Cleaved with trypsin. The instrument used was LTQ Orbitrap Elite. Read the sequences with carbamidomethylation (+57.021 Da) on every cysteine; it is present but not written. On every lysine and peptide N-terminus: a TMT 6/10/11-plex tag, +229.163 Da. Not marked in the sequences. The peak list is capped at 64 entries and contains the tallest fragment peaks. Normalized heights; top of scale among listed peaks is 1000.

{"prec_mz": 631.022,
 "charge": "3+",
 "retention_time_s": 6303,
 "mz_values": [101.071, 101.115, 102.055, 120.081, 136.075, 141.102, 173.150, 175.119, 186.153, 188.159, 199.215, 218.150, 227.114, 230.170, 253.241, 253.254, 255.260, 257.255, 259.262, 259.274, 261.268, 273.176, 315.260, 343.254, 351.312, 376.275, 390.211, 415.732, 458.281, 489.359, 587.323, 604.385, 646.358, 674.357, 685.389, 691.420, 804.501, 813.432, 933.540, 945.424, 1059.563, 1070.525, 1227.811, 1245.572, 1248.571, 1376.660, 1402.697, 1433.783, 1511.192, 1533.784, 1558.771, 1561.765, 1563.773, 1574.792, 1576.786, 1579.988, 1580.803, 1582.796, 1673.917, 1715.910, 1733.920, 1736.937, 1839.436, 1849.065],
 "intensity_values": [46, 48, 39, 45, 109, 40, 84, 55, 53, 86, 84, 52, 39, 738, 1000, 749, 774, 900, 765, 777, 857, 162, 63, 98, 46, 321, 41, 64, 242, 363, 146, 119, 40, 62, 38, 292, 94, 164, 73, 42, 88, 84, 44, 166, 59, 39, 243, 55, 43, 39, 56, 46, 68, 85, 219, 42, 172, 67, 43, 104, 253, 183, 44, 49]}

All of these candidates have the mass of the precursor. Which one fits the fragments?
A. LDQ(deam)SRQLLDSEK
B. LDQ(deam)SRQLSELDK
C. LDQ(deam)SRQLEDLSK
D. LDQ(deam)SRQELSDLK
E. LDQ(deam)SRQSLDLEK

D.

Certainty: 99%
Assigned peaks:
101.071  imm Q
102.055  imm E
230.170  tag ion
315.260  a1
343.254  b1
376.275  y1
415.732  b5^2+
458.281  b2
489.359  y2
587.323  b3
604.385  y3
646.358  a4
674.357  b4
691.420  y4
804.501  y5
813.432  b5-NH3
933.540  y6
1070.525  b7-NH3
1402.697  b10
1433.783  y10